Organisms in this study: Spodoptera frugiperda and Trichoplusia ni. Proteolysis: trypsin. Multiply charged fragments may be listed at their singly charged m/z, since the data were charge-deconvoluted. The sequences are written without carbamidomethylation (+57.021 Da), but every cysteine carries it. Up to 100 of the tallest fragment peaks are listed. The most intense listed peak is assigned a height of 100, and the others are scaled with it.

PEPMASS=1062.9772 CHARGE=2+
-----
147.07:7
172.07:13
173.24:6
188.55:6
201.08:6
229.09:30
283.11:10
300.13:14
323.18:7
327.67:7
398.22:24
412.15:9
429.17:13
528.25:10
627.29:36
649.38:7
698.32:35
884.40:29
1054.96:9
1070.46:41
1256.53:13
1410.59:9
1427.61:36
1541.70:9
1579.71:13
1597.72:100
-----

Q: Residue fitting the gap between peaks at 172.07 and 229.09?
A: The gap equals 57.02 and corresponds to glycine (G), which has a residue mass of 57.02.

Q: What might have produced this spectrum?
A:
1. NGGAEVGLGNWGEWAGGDHNK - very strong

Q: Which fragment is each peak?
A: 172.07 [b_2], 201.08 [AE internal], 229.09 [b_3], 283.11 [b_4-17], 300.13 [b_4], 398.22 [y_3], 412.15 [b_5-17], 429.17 [b_5], 627.29 [y_6], 698.32 [y_7], 884.40 [y_8], 1070.46 [y_10], 1256.53 [y_11], 1427.61 [y_13], 1579.71 [y_15-18], 1597.72 [y_15]

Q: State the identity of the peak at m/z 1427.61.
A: Peak at m/z 1427.61, assigned y_13: the last 13 residues (GNWGEWAGGDHNK), charge 1+.

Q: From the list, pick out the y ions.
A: y3, y6, y7, y8, y10, y11, y13 and y15.